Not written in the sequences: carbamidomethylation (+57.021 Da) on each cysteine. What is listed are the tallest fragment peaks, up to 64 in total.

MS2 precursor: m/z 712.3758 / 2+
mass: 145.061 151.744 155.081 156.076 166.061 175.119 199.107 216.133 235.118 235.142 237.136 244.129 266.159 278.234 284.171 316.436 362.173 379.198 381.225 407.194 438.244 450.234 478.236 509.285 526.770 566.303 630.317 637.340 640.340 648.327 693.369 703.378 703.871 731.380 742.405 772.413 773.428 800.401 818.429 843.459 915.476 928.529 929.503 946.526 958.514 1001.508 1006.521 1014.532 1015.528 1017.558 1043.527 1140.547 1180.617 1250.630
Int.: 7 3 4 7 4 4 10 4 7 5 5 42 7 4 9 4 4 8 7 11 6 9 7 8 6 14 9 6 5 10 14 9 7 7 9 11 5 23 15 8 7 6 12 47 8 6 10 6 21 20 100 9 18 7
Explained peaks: y2 at 284.17, y3 at 381.23, y4 at 438.24, y5 at 509.29, y7 at 693.37, y9 at 946.53, y10 at 1017.56, y11 at 1180.62, y12 2+ at 640.34, b2 at 145.06, b3 at 244.13, b4 at 407.19, b5 at 478.24, b7 at 731.38, b9 at 915.48, b11 at 1043.53, y2-H2O at 266.16, y9-H2O at 928.53, y9-NH3 at 929.50, b13-H2O 2+ at 630.32, a3 at 216.13, a4 at 379.20, a5 at 450.23, a11 at 1015.53, precursor-H2O 2+ at 703.38, precursor-NH3 2+ at 703.87, int(GP) at 155.08, int(PH) at 235.12, int(PRPSAG) at 566.30
Best match: SGVYAPRPSAGPHK
Estimated confidence: high, 99%
Next best: none in contention
Molecular formula: C63H98N20O18
Error: +0.2 ppm
Share of listed intensity explained: 70%
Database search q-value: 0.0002
Source protein: 40S ribosomal protein S4 (MMYC01_200788, A0A175WHN2)
Residues: 24-37
Organism: Madurella mycetomatis
Precursor neutral mass: 1422.737 Da
Stretches of unproven order: S1-G2, P6-R7, P8-S9, H13-K14

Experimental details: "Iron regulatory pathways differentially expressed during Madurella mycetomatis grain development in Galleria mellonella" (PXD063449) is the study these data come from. Sample origin: Madurella mycetomatis. Experimental condition: strain: MM55; material: mycelia; treatment: iron limitation; time: 7 days; medium: iron-deplete yeast nitrogen base with glucose and glutamine, pH 6.5; extract: SDS lysate, FASP tryptic digest. Enzyme: trypsin. Fragmentation was carried out by HCD, with Q Exactive as the instrument.